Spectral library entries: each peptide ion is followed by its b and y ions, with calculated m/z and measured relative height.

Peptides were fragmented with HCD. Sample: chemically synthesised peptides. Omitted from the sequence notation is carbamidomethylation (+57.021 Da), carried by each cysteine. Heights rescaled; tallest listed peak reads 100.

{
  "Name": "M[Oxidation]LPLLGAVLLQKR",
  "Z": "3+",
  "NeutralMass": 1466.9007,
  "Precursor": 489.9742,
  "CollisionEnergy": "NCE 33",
  "mzs": [175.119, 261.127, 272.682, 303.214, 329.224, 358.180, 378.758, 414.277, 431.272, 442.787, 471.264, 499.329, 544.357, 555.872, 604.398, 641.369, 657.441, 660.940, 712.406, 756.509, 811.475, 827.546, 884.568, 997.652, 1110.736],
  "intensities": [12, 21, 4, 6, 10, 2, 5, 3, 19, 19, 1, 41, 38, 17, 100, 2, 44, 3, 3, 23, 1, 12, 58, 51, 7],
  "label": ["y1", "b2", "y4²⁺", "y2", "y5²⁺", "b3", "y6²⁺", "y7²⁺", "y3", "y8²⁺", "b4", "y9²⁺", "y4", "y10²⁺", "y11²⁺", "b6", "y5", "y12²⁺", "b7", "y6", "b8", "y7", "y8", "y9", "y10"]
}

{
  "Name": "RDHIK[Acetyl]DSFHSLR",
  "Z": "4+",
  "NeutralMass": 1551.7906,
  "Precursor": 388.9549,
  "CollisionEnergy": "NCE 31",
  "mzs": [175.119, 205.101, 256.651, 272.135, 288.203, 330.185, 346.696, 373.701, 375.235, 382.208, 404.209, 409.194, 431.214, 447.725, 512.294, 516.267, 522.278, 572.809, 659.362, 692.384, 746.394, 807.411, 861.421, 894.443],
  "intensities": [31, 18, 29, 42, 15, 2, 21, 7, 100, 4, 42, 68, 8, 19, 37, 16, 26, 2, 9, 5, 16, 9, 21, 9],
  "label": ["y1", "b3²⁺", "y4²⁺", "b2", "y2", "y5²⁺", "b5²⁺", "y6²⁺", "y3", "y9³⁺", "b6²⁺", "b3", "y7²⁺", "b7²⁺", "y4", "y8²⁺", "b4", "y9²⁺", "y5", "b5", "y6", "b6", "y7", "b7"]
}

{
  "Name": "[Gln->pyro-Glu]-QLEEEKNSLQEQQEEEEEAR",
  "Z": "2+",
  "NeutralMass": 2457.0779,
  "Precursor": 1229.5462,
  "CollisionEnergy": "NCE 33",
  "mzs": [175.119, 225.123, 246.156, 354.166, 375.199, 483.209, 504.241, 612.251, 633.284, 762.326, 854.389, 891.369, 923.924, 941.421, 988.446, 1019.428, 1052.967, 1054.505, 1147.486, 1182.564, 1276.529, 1404.587, 1517.671, 1604.703, 1718.746],
  "intensities": [25, 19, 52, 44, 32, 41, 33, 16, 37, 51, 36, 34, 39, 18, 21, 45, 11, 8, 56, 11, 85, 94, 45, 100, 84],
  "label": ["y1", "b2", "y2", "b3", "y3", "b4", "y4", "b5", "y5", "y6", "b7", "y7", "y15²⁺", "b8", "y16²⁺", "y8", "y17²⁺", "b9", "y9", "b10", "y10", "y11", "y12", "y13", "y14"]
}

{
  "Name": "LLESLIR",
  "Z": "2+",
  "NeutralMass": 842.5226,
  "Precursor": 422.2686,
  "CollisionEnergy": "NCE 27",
  "mzs": [175.119, 227.175, 288.203, 356.218, 365.727, 401.287, 488.319, 617.362, 730.446],
  "intensities": [5, 19, 3, 1, 2, 3, 23, 100, 22],
  "label": ["y1", "b2", "y2", "b3", "y6²⁺", "y3", "y4", "y5", "y6"]
}

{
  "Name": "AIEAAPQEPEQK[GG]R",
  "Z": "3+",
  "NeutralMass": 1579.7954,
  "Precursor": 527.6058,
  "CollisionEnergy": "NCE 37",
  "mzs": [175.119, 185.128, 314.171, 385.208, 386.209, 417.257, 456.245, 514.760, 545.315, 563.286, 598.805, 674.358, 755.386, 771.411, 900.453, 1028.512, 1125.565],
  "intensities": [6, 17, 6, 6, 16, 4, 5, 1, 11, 29, 2, 9, 2, 100, 31, 11, 17],
  "label": ["y1", "b2", "b3", "b4", "y5²⁺", "y2", "b5", "y7²⁺", "y3", "y8²⁺", "y9²⁺", "y4", "y12²⁺", "y5", "y6", "y7", "y8"]
}

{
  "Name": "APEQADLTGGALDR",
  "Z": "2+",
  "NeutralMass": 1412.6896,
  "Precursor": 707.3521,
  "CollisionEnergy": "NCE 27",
  "mzs": [169.097, 175.119, 290.146, 298.140, 403.230, 426.198, 474.267, 497.235, 531.289, 558.786, 588.310, 612.262, 623.307, 671.833, 689.358, 725.346, 802.442, 826.394, 883.416, 917.469, 940.437, 988.506, 1011.474, 1116.564, 1124.558, 1239.585, 1245.607],
  "intensities": [23, 14, 6, 21, 6, 28, 3, 21, 10, 4, 47, 17, 5, 100, 63, 10, 31, 6, 2, 52, 1, 53, 2, 29, 1, 3, 24],
  "label": ["b2", "y1", "y2", "b3", "y3", "b4", "y4", "b5", "y5", "y11²⁺", "y6", "b6", "y12²⁺", "y13²⁺", "y7", "b7", "y8", "b8", "b9", "y9", "b10", "y10", "b11", "y11", "b12", "b13", "y12"]
}

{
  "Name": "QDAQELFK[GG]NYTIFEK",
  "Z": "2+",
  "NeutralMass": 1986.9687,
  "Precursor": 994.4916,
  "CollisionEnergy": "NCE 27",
  "mzs": [147.113, 244.093, 276.155, 315.130, 423.224, 443.188, 536.308, 572.231, 637.356, 652.338, 685.315, 773.401, 800.419, 832.384, 837.430, 872.949, 914.462, 930.462, 1074.521, 1156.600, 1188.564, 1303.668, 1351.628, 1416.752, 1545.795, 1565.759, 1673.853, 1744.891],
  "intensities": [18, 16, 22, 31, 89, 12, 28, 19, 26, 6, 15, 7, 22, 11, 9, 25, 64, 6, 10, 67, 3, 100, 3, 57, 30, 7, 6, 6],
  "label": ["y1", "b2", "y2", "b3", "y3", "b4", "y4", "b5", "y5", "y9²⁺", "b6", "y11²⁺", "y6", "b7", "y12²⁺", "y13²⁺", "y7", "y14²⁺", "b8", "y8", "b9", "y9", "b10", "y10", "y11", "b12", "y12", "y13"]
}

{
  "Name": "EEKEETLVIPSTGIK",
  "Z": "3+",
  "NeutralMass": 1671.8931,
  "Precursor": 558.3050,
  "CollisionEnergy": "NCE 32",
  "mzs": [147.113, 259.092, 260.197, 301.679, 317.218, 358.221, 387.187, 418.266, 430.206, 505.298, 516.230, 602.351, 645.273, 715.435, 746.320, 814.503, 859.404, 958.473],
  "intensities": [4, 1, 1, 23, 4, 3, 2, 6, 2, 7, 2, 100, 3, 21, 7, 10, 13, 10],
  "label": ["y1", "b2", "y2", "y6²⁺", "y3", "y7²⁺", "b3", "y4", "b7²⁺", "y5", "b4", "y6", "b5", "y7", "b6", "y8", "b7", "b8"]
}

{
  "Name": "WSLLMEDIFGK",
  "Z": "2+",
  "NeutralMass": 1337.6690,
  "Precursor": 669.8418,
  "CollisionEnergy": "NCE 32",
  "mzs": [147.113, 204.134, 274.119, 351.203, 387.203, 420.202, 464.287, 476.744, 500.287, 579.314, 631.327, 708.356, 760.370, 839.397, 875.397, 952.481, 1065.565, 1152.597, 1192.571],
  "intensities": [12, 42, 55, 80, 22, 2, 33, 2, 5, 28, 2, 54, 1, 100, 1, 79, 62, 52, 1],
  "label": ["y1", "y2", "b2", "y3", "b3", "y7²⁺", "y4", "y8²⁺", "b4", "y5", "b5", "y6", "b6", "y7", "b7", "y8", "y9", "y10", "b10"]
}

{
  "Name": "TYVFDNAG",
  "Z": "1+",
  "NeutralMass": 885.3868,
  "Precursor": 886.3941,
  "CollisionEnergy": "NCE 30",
  "mzs": [261.119, 265.118, 364.187, 523.215, 626.282, 811.362],
  "intensities": [9, 100, 48, 5, 5, 7],
  "label": ["y3", "b2", "b3", "y5", "b5", "b7"]
}